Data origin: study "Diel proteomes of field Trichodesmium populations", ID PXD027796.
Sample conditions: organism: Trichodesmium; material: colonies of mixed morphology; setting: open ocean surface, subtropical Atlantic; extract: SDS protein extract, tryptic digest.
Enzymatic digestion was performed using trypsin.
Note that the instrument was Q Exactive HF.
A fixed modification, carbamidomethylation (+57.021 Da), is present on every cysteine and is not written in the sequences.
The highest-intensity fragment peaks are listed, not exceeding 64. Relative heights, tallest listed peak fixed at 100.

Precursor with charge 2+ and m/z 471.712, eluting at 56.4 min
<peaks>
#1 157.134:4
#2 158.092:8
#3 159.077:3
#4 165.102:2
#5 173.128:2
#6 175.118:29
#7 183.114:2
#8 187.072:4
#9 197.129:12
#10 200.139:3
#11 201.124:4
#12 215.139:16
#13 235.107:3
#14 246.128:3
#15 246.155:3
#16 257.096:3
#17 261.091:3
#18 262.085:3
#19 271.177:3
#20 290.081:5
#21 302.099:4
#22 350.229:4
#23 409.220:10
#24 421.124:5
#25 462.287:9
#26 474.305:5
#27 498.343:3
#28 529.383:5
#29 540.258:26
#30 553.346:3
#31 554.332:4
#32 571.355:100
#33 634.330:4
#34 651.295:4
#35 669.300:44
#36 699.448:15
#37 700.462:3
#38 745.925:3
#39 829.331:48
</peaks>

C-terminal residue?
Residue: arginine (R).

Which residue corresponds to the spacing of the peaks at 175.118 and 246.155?
Delta = 71.037; match: alanine (A) (residue mass 71.037).

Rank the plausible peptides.
* ICEMYAR (confident)

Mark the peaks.
ion	m/z
y6	829.33
y5	669.30
y1	175.12
y4	540.26
y3	409.22
y1-17	158.09
int CE	290.08
y5-18	651.30
a2	246.13
int EM	261.09
int YA	235.11
y2	246.16
int CE-28	262.09